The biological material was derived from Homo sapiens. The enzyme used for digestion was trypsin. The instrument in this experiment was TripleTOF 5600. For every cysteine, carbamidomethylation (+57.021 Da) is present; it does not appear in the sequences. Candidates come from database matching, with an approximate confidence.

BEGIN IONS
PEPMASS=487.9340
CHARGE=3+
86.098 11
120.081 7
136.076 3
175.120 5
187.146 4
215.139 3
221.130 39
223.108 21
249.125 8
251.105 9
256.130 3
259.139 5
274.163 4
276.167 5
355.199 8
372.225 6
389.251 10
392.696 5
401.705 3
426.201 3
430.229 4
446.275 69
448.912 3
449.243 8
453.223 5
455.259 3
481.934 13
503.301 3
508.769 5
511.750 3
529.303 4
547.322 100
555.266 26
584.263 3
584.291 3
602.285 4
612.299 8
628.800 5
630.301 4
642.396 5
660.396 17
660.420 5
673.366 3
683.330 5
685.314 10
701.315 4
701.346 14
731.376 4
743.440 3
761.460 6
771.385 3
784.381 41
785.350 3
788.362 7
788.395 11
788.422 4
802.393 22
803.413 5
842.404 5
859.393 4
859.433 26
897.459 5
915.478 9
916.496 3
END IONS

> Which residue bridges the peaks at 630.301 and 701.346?
Taking the difference yields 71.045, in agreement with alanine (A), residue mass 71.037.

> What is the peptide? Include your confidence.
{"VPGTSTSATLTGLTR": "98%"}

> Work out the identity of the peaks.
y1	175.120
y2	276.167
y3	389.251
y4	446.275
y5	547.322
y5++	274.163
y6	660.396
y7	761.460
b4	355.199
b7	630.301
b8	701.346
b9	802.393
b10	915.478
y2-NH3	259.139
y3-NH3	372.225
y5-H2O	529.303
y6-H2O	642.396
y7-H2O	743.440
b7-H2O	612.299
b8-H2O	683.330
b9-H2O	784.381
b10-H2O	897.459
precursor-H2O+++	481.934
internal-TL-CO	187.146
internal-TL	215.139
internal-PGT	256.130
Imm-L/I	86.098

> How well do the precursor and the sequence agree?
The theoretical value, m/z 487.9351, yields a relative error of -2.3 ppm.

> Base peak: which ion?
Peak at m/z 547.322, assigned y5: the last 5 residues (TGLTR), charge 1+.

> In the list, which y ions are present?
y1, y2, y3, y4, y5, y6 and y7.

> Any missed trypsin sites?
No, none.